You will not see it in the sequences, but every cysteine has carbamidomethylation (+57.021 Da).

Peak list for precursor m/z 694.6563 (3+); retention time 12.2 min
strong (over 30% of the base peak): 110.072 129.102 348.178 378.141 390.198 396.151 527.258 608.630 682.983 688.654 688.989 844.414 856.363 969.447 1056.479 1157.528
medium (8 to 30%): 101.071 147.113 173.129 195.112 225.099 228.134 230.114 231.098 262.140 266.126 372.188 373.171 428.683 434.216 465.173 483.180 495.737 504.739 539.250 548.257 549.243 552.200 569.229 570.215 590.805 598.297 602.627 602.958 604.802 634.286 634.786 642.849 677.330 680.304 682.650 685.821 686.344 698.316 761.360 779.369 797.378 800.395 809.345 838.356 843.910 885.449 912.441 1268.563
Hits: no reliable match
Measured neutral mass: 2080.947 Da

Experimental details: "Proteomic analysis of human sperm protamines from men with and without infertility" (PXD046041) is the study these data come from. The sample material stems from Homo sapiens. Experimental condition: material: sperm; extract: acid-extracted protamines, gel bands of protamine 1 and 2. The protease here was trypsin. MS/MS acquired on Orbitrap Fusion Lumos.